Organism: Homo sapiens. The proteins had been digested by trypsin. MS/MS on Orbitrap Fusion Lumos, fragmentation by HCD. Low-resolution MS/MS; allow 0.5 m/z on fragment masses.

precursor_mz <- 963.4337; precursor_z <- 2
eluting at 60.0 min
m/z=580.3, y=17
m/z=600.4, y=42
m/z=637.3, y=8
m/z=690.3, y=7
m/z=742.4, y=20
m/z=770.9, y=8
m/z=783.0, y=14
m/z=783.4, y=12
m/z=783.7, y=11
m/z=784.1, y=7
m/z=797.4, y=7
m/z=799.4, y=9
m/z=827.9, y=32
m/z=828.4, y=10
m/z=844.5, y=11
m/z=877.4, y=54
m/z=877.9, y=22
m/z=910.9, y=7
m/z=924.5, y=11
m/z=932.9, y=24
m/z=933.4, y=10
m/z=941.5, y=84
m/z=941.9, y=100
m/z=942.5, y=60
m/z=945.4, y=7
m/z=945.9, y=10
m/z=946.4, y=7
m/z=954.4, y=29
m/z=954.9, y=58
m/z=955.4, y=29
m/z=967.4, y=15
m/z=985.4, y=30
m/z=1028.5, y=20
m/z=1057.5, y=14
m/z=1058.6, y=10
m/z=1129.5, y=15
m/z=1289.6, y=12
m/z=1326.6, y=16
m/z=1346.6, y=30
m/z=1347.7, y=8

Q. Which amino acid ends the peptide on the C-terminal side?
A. Arginine, symbol R.

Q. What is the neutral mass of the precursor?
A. Subtract 1.00728 from the m/z and multiply the result by 2: 1924.853 Da.

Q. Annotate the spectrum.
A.
941.5	y8
954.9	precursor-H2O^2
877.4	y17^2
600.4	y5
827.9	y16^2
985.4	b10
1346.6	y12
1028.5	y9
742.4	y13^2
580.3	b6
1326.6	b13
967.4	b10-H2O
1129.5	y10
1289.6	y11
844.5	y7
924.5	y8-NH3
799.4	y15^2
1347.7	y12+i
770.9	y14^2
637.3	b7
797.4	b8

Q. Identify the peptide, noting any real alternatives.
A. {"[Carbamyl]-EVGGGHGC[Carbamidomethyl]TSPPFPQEAR": 0.85, "anything else": 0.15}

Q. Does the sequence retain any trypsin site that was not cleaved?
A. No, none.